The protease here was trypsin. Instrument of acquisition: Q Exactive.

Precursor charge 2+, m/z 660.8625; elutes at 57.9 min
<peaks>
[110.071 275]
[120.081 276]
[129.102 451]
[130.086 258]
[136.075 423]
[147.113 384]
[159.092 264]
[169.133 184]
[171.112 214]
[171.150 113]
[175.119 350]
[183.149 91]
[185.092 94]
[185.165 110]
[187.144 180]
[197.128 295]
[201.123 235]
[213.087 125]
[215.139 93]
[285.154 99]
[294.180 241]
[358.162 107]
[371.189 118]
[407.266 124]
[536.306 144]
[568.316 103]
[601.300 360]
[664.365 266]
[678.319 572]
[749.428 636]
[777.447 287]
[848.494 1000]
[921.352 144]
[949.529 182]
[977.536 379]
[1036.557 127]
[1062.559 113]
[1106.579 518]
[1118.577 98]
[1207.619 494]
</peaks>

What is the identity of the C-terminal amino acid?
The residue is arginine (R).

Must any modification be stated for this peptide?
None.

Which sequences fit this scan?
{"LTEEVFNIVTR": "confident, 99%"}

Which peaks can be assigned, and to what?
y1 = 175.12, y6 = 749.43, y7 = 848.49, y8 = 977.54, y9 = 1106.58, y10 = 1207.62, b2 = 215.14, b2-H2O = 197.13, a2 = 187.14, internal VT = 201.12, internal EEV = 358.16, imm F = 120.08

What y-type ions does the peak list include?
y1, y6, y7, y8, y9 and y10.

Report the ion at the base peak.
It is y7 at m/z 848.494: the last 7 residues (VFNIVTR), charge 1+.